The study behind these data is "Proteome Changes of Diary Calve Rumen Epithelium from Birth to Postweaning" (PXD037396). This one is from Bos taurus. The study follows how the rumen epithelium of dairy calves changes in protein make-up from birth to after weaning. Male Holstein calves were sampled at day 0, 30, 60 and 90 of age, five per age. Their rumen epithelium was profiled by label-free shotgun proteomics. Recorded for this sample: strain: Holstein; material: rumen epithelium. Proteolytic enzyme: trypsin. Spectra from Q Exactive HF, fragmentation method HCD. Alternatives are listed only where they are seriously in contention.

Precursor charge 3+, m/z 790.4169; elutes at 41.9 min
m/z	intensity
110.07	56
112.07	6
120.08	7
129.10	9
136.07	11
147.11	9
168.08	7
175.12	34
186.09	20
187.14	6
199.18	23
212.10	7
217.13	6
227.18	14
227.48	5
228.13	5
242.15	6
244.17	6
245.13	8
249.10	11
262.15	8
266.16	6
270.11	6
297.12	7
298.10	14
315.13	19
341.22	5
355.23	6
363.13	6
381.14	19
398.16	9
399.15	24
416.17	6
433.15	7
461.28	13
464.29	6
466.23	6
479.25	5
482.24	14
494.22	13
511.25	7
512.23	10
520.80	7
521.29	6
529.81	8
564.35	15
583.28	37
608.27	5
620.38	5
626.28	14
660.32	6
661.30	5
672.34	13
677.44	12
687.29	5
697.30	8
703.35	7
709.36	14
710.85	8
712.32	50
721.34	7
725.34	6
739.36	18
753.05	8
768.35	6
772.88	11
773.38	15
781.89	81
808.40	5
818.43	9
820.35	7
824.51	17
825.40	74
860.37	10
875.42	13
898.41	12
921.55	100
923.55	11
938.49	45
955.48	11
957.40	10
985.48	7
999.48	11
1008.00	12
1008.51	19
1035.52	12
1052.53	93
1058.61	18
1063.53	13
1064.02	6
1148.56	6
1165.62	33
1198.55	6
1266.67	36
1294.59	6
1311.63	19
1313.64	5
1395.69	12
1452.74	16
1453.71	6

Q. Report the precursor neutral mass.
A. Taking the proton mass 1.00728 off the m/z and then multiplying by 3 gives 2368.229 Da.

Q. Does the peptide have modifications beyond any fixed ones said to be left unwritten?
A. No modification to report.

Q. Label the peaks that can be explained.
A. {"175.12": "y1", "564.35": "y4", "677.44": "y5", "824.51": "y6", "921.55": "y7", "461.28": "y7²⁺", "1058.61": "y8", "529.81": "y8²⁺", "875.42": "y14²⁺", "1008.00": "y16²⁺", "672.34": "y16³⁺", "227.18": "b2", "355.23": "b3", "620.38": "b5", "1311.63": "b11", "773.38": "b13²⁺", "521.29": "y8-NH3²⁺", "999.48": "y16-NH3²⁺", "1063.53": "y17-NH3²⁺", "1294.59": "b11-NH3", "199.18": "a2", "110.07": "imm H", "120.08": "imm F", "136.07": "imm Y"}

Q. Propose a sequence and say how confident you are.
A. {"ILQHKDEFNADHPFIYIIR": 0.99}
Probable co-eluting peptide: QGETLNLLETGYSR, 2+, precursor 790.90. Ions: b2 186.09, y2 262.15, b3 315.13, y4 482.24, y5 583.28, y6 712.32, y7 825.40, y8 938.49, y9 1052.53, y10 1165.62, y11 1266.67, y13 1452.74